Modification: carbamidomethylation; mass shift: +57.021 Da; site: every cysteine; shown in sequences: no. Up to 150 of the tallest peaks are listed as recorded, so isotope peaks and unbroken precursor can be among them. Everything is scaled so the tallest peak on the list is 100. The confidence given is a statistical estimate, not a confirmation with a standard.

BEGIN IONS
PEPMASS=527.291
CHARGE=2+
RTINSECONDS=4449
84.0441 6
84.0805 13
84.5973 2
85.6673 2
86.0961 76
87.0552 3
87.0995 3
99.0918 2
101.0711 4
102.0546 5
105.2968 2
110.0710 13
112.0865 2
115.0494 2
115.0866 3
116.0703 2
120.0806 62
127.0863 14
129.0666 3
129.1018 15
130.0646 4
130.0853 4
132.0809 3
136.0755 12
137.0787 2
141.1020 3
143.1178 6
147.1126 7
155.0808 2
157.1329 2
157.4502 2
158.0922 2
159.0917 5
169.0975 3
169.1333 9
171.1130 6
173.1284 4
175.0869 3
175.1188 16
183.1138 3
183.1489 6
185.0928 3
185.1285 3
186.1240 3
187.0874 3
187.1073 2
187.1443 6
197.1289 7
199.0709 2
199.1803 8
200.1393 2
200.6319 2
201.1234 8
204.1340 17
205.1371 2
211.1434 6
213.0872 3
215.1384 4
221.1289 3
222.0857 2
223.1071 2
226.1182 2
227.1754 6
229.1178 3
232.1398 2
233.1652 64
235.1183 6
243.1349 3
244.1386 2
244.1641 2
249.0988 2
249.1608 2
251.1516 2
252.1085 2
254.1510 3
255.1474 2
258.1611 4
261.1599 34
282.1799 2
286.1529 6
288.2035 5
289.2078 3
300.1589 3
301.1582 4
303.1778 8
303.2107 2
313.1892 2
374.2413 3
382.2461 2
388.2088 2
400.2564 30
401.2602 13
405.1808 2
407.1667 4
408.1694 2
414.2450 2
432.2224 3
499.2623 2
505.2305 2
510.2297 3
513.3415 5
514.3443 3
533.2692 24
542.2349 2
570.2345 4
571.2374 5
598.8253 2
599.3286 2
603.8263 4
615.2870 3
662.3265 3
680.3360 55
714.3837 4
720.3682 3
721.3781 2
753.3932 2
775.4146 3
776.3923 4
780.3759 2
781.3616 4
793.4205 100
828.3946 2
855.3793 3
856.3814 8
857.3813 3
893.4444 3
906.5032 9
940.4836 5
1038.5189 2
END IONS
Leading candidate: FLLFTEQR (prob. 0.99)
Chemical formula: C50H76N12O13
From protein: Utp14 (TGME49_205500, S8GN30)
Location: 447-454
Observed mass: 1052.567 Da
Peak identities: 175.1188: y1; 303.1778: y2; 432.2224: y3; 533.2692: y4; 680.3360: y5; 793.4205: y6; 906.5032: y7; 261.1599: b2; 374.2413: b3; 158.0922: y1-NH3; 286.1529: y2-NH3; 662.3265: y5-H2O; 775.4146: y6-H2O; 776.3923: y6-NH3; 388.2088: y6-H2O++; 233.1652: a2; 199.1803: internal LL-CO; 227.1754: internal LL; 84.0441: imm. E-H2O; 86.0961: imm. L/I; 101.0711: imm. Q; 102.0546: imm. E; 112.0865: imm. R-NH3; 120.0806: imm. F; 87.0995: imm. L/I M+1

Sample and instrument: organism=Toxoplasma gondii ME49. Experimental condition: strain: ME49; extract: in-gel tryptic digest. Digestion enzyme: trypsin. Instrument | Orbitrap Eclipse.